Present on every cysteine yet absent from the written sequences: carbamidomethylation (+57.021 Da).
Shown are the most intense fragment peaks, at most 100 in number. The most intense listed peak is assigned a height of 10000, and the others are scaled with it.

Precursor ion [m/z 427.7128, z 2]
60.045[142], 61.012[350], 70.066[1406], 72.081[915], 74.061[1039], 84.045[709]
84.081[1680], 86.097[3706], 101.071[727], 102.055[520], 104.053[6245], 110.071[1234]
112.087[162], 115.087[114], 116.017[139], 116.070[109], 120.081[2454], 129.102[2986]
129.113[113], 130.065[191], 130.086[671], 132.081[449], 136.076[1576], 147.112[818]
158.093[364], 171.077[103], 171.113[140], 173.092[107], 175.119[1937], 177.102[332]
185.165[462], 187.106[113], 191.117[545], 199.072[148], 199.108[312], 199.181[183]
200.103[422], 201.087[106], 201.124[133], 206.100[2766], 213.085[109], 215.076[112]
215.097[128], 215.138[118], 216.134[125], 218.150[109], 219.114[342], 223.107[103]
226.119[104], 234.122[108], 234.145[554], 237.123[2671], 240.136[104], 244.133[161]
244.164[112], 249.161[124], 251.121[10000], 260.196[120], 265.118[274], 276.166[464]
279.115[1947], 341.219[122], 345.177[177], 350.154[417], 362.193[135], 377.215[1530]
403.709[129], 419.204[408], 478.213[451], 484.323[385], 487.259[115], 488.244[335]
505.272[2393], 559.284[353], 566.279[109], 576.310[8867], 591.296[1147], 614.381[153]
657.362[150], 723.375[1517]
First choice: MFAQTTR
Confidence: very strong
Theoretical neutral mass: 853.4116 Da; Mass error: -0.7 ppm; Share of listed intensity explained: 60%; Bond coverage: 6 of 6; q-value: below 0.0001
What each peak is:
| m/z | ion |
|---|---|
| 74.061 | imm(T) |
| 84.045 | imm(Q-NH3) |
| 101.071 | imm(Q) |
| 104.053 | imm(M) |
| 112.087 | imm(R-NH3) |
| 120.081 | imm(F) |
| 129.113 | imm(R) |
| 158.093 | y1-NH3 |
| 175.119 | y1 |
| 191.117 | internal FA-CO |
| 200.103 | internal AQ |
| 219.114 | internal FA |
| 244.133 | y4-H2O(2+) |
| 251.121 | a2 |
| 276.166 | y2 |
| 279.115 | b2 |
| 350.154 | b3 |
| 362.193 | y6(2+) |
| 377.215 | y3 |
| 419.204 | parent-NH3(2+) |
| 478.213 | b4 |
| 487.259 | y4-H2O |
| 488.244 | y4-NH3 |
| 505.272 | y4 |
| 559.284 | y5-NH3 |
| 576.310 | y5 |
| 723.375 | y6 |

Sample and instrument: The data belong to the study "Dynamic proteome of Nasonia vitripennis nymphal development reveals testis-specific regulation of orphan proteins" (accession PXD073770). The specimen is from Nasonia vitripennis. The peptides come from proteins digested with trypsin. Measurements were performed with Q Exactive HF as the instrument.